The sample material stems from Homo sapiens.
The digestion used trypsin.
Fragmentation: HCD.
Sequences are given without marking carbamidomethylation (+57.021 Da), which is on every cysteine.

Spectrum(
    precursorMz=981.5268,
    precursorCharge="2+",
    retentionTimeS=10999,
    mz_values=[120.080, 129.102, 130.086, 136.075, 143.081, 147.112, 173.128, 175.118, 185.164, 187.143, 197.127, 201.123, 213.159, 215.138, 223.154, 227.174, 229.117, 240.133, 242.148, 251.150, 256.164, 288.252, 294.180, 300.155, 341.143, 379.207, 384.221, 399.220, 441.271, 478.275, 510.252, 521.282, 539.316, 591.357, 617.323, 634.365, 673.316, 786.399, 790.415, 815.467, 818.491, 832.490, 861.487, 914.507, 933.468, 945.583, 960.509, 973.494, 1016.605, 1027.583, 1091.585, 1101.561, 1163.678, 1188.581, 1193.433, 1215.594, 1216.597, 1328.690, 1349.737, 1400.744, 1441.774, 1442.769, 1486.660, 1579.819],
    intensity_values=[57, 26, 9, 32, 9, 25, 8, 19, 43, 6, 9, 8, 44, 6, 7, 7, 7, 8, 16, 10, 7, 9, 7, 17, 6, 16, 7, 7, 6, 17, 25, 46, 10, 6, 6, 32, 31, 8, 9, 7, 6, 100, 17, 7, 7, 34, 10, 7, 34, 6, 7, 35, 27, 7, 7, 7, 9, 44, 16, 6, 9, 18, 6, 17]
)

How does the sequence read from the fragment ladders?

Precursor: m/z 981.5268; charge: 2+; neutral mass: 1961.039 Da.

Take water plus a proton (19.018) as the start and read the y series from the C-terminus:
y1 147.112: +128.094 = K
y ion 510.252: +363.140 = a gap, not read here
y ion 673.316: +163.064 = Y
y ion 786.399: +113.083 = L/I
y ion 933.468: +147.069 = F
y ion 1101.561: +168.093 = a gap, perhaps A + P
y ion 1215.594: +114.033 = N
y ion 1328.690: +113.096 = L/I
y ion 1441.774: +113.084 = L/I
Gap between the last y ion and the whole peptide (MH+): 520.27 = a gap, not read here

b series (read from the N-terminus; start 1.007, a proton):
b ion 143.081: +142.074 = a mass that would fit A + A
b ion 256.164: +113.083 = L/I
b ion 384.221: +128.057 = Q
b ion 521.282: +137.061 = H
b ion 634.365: +113.083 = L/I
b ion 861.487: +227.122 = a gap, perhaps A + R, or L/I + N, or Q + V

What the steps support is (142.074 Da)LQHLLN(168.093 Da)FLY(363.140 Da)K; they leave the rest open. Mass does not tell L from I, so L stands for either.

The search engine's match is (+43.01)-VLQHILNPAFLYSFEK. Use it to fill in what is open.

Gap 142.074 -> (+43.01)-V (142.074)
Gap 168.093 -> PA (168.090)
Gap 363.140 -> SFE (363.143)
The peptide's calculated mass is 1961.041 Da.

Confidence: 0.98
Peak identities:
* 147.112 = y1+
* 510.252 = y4+
* 673.316 = y5+
* 786.399 = y6+
* 933.468 = y7+
* 1101.561 = y9+
* 1215.594 = y10+
* 1328.690 = y11+
* 1441.774 = y12+
* 143.081 = b1+
* 256.164 = b2+
* 384.221 = b3+
* 521.282 = b4+
* 634.365 = b5+
* 861.487 = b7+
* 129.102 = y1-H2O+
* 130.086 = y1-NH3+
* 379.207 = internal-LQH
* 478.275 = internal-HILN
* 120.080 = imm(F)
* 136.075 = imm(Y)
* 1216.597 = y10+ isotope